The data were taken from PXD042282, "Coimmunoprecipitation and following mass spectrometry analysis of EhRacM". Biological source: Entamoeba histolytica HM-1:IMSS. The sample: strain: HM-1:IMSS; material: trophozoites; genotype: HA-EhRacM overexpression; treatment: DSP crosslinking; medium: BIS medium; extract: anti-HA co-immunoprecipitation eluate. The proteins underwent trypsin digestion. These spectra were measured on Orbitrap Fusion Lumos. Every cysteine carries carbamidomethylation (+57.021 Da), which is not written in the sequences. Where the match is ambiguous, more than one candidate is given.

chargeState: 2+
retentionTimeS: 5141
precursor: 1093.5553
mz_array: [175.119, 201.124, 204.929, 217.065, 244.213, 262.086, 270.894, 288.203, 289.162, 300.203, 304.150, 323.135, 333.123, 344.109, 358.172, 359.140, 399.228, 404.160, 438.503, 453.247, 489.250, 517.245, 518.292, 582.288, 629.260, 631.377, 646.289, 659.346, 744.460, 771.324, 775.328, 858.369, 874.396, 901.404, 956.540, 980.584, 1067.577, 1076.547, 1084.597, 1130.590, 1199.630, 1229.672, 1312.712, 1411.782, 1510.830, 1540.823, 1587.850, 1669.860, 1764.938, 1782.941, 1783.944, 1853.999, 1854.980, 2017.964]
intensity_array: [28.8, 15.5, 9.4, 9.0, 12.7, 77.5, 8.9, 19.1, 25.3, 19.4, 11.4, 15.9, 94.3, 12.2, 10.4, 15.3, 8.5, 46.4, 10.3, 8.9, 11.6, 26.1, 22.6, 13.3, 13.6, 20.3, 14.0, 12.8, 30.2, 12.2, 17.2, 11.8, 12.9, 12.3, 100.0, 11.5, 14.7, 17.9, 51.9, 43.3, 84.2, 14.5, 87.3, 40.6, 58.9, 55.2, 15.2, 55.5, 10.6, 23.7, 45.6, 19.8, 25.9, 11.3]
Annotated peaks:
- 175.119: y1 +R
- 288.203: y2 +L
- 518.292: y4 +TE
- 631.377: y5 +L
- 744.460: y6 +L
- 956.540: y8 +PD
- 1084.597: y9 +Q
- 1199.630: y10 +D
- 1312.712: y11 +L
- 1411.782: y12 +V
- 1540.823: y13 +E
- 1669.860: y14 +E
- 1782.941: y15 +L
- 1853.999: y16 +A
- 262.086: b2 +M(+15.99)N
- 333.123: b3 +A
- 404.160: b4 +A
- 517.245: b5 +L
- 646.289: b6 +E
- 775.328: b7 +E
- 874.396: b8 +V
- 1067.577: y9-NH3
- 1764.938: y15-H2O
- 453.247: b5-CH4SO
- 582.288: b6-CH4SO
- 629.260: b6-NH3
- 489.250: a5
- 1783.944: y15 M+1
Putative peptide: M(+15.99)NAALEEVLDQPDLLTELR - confident, 99%
Theoretical neutral mass: 2185.0936 Da
Precursor mass error: +1.1 ppm
Backbone bonds with an ion: 15 of 18
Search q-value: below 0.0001
Source protein: Serine/threonine-protein phosphatase 4 regulatory subunit 3-like central domain-containing protein (EHI_199640, C4M775)
Residues the ladder does not order: M1-N2, P12-D13, T16-E17